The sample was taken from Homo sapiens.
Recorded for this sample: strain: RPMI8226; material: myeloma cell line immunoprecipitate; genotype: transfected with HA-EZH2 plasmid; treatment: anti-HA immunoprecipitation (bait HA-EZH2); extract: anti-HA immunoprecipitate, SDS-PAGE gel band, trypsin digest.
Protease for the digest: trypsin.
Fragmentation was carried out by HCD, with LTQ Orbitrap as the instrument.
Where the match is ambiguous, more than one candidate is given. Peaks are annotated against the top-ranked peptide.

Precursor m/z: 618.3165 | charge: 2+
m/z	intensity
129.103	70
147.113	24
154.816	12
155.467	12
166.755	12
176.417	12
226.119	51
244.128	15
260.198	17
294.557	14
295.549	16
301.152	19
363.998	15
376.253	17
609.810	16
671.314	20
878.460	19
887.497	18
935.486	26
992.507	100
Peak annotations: {"y(1) +K": 147.11, "y(2) +L": 260.20, "y(8)": 878.46, "y(9) +G": 935.49, "y(10) +G": 992.51, "b(2) +DK": 244.13, "b(3) +G": 301.15, "y(1)-H2O": 129.10, "b(2)-H2O": 226.12, "parent-NH3^2": 609.81}
Peptide: DKGGPEFSSALK (fairly high)
Molecular formula: C54H86N14O19; Error: -0.7 ppm; Intensity explained: 71%; Neutral mass: 1234.618 Da